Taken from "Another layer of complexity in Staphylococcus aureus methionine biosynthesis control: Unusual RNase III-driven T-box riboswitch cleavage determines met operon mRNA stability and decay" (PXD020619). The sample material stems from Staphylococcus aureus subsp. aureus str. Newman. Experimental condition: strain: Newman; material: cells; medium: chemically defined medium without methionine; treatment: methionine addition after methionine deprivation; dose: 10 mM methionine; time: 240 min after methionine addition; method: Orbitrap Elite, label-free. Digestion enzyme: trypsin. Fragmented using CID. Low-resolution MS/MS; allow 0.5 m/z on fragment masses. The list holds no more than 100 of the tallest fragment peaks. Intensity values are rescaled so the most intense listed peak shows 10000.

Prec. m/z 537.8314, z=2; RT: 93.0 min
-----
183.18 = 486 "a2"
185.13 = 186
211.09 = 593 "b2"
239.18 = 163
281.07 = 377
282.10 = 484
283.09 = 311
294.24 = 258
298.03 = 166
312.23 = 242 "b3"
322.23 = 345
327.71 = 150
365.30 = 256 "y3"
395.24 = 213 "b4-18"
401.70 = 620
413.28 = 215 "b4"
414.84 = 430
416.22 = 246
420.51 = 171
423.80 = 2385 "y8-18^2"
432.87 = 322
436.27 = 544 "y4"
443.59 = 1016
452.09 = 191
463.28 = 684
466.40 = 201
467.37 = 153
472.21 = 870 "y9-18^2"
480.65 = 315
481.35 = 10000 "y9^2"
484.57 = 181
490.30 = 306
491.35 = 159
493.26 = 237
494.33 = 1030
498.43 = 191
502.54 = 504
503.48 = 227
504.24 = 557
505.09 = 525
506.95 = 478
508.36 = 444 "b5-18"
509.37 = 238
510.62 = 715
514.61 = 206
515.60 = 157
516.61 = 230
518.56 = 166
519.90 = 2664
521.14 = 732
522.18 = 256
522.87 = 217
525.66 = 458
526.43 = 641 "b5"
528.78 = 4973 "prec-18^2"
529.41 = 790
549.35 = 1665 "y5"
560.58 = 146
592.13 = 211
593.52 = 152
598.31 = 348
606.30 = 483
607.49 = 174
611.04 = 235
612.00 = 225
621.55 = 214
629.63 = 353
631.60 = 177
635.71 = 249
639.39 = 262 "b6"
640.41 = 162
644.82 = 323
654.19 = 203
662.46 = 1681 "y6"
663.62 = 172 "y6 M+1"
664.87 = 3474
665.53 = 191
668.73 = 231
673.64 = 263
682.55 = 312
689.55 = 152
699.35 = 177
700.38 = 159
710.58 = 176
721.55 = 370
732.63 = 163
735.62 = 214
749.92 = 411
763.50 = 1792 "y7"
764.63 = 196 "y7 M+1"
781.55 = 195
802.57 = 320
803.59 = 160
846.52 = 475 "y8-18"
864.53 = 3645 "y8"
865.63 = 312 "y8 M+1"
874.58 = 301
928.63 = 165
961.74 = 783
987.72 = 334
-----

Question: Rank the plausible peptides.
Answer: LPTTLIAAFK - 0.99

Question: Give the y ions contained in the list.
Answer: y3, y4, y5, y6, y7, y8 and y9.

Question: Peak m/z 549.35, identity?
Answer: That peak, m/z 549.35, is y5: the last 5 residues (IAAFK), charge 1+.